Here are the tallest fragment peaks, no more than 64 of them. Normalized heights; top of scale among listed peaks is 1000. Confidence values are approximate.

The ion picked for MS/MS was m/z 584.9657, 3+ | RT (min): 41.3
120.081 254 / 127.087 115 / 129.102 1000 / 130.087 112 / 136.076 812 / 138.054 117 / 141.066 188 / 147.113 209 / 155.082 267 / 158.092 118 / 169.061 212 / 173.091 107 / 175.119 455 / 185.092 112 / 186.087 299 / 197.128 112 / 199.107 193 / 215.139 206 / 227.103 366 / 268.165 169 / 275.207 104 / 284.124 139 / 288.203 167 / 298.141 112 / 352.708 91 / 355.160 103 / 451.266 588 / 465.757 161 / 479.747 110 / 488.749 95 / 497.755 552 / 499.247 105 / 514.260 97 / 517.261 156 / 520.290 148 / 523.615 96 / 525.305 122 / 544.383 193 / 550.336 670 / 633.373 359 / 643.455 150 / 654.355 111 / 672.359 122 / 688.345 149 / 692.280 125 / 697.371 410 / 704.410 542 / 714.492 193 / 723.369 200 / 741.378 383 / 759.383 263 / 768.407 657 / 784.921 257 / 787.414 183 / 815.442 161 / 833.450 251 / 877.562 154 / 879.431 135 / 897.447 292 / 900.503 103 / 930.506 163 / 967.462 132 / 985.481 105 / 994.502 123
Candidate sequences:
#1 ELKTAESPEAM(+15.99)VYLR - 0.99
Molecular formula: C76H125N19O26S
Calculated mass: 1751.8764 Da
Share of listed intensity explained: 60%
Bonds covered: 9 of 14
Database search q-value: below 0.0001
Source protein: Vitellogenin domain-containing protein (apobb.1, A0A8C4GX89)
Organism: Dicentrarchus labrax
Order not shown by the fragments: E1-E6
Explained peaks: [(136.076, "immonium Y"), (155.082, "internal-TA-18"), (158.092, "y1-17"), (173.091, "internal-TA"), (175.119, "y1"), (185.092, "internal-SP"), (199.107, "internal-PE-28"), (215.139, "a2"), (227.103, "internal-PE"), (288.203, "y2"), (298.141, "internal-PEA"), (451.266, "y3"), (465.757, "y8-64^2"), (488.749, "y8-18^2"), (497.755, "y8^2"), (525.305, "b5-18"), (550.336, "y4"), (633.373, "y5-64"), (672.359, "b6"), (697.371, "y5"), (704.410, "y6-64"), (741.378, "b7-18"), (759.383, "b7"), (768.407, "y6"), (833.450, "y7-64"), (879.431, "y7-18"), (897.447, "y7"), (930.506, "y8-64"), (985.481, "b9"), (994.502, "y8")]

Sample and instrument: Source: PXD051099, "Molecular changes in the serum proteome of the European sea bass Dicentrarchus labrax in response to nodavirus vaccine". Sample organism: Dicentrarchus labrax. Recorded for this sample: material: blood serum. The enzyme used for digestion was trypsin. What were the spectra measured on? Orbitrap Exploris 480.